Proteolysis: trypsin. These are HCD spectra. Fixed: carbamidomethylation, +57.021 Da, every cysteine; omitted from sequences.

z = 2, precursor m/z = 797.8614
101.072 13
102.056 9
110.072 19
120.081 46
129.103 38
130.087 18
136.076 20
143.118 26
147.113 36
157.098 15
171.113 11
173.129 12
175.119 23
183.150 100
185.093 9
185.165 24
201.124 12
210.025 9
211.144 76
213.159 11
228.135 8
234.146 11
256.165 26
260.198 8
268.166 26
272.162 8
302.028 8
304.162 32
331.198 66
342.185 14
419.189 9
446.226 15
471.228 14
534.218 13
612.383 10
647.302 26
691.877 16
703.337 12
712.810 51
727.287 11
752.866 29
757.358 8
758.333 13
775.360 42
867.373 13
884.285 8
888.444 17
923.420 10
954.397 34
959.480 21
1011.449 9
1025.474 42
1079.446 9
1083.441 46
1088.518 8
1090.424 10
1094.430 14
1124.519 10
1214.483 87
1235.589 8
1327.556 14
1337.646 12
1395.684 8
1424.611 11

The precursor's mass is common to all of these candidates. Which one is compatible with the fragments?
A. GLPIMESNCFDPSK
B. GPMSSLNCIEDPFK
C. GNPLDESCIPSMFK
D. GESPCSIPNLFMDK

A
Matched b and y ions per candidate: 13 for A, 1 for B, 1 for C and 1 for D.

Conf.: 0.90
Matched peaks:
102.056: imm. E
120.081: imm. F
129.103: y1-H2O
130.087: y1-NH3
143.118: a2
147.113: y1
171.113: b2
234.146: y2
268.166: b3
331.198: y3
342.185: int(PIM)
446.226: y4
471.228: int(PIME)
712.810: y12(2+)
867.373: y7
954.397: y8
1083.441: y9
1214.483: y10
1327.556: y11
1424.611: y12